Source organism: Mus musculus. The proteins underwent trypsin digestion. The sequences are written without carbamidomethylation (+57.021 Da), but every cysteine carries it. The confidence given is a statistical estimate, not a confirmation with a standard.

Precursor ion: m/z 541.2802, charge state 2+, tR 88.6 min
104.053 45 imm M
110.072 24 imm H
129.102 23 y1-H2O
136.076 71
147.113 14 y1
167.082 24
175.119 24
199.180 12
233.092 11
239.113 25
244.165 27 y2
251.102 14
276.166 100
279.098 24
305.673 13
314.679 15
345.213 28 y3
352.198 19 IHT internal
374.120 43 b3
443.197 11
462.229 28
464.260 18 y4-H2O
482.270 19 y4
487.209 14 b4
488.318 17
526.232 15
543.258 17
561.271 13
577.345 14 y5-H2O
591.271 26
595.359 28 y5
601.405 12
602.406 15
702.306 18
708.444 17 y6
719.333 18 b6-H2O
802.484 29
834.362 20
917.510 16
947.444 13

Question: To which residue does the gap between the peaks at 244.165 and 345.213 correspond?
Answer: The gap comes to 101.048. The residue that fits is threonine (T), residue mass 101.048.

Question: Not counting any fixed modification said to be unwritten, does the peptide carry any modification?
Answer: Yes - cyclisation to pyroglutamate on the N-terminus.

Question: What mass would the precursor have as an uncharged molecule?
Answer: 1080.546 Da, the result of (m/z minus 1.00728) times 2.

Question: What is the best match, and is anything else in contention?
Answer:
  (pyro)-QMMLIHTPK, very strong

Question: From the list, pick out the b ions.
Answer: b3 and b4.

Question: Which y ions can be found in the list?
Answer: y1, y2, y3, y4, y5 and y6.

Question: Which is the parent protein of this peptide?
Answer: ATP synthase F(0) complex subunit a (Mtatp6, P00848), residues 56 to 64; number of other genes with the same peptide: 4.

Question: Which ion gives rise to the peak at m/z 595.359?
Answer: Assignment for m/z 595.359: y5, i.e. the last 5 residues (IHTPK), charge 1+.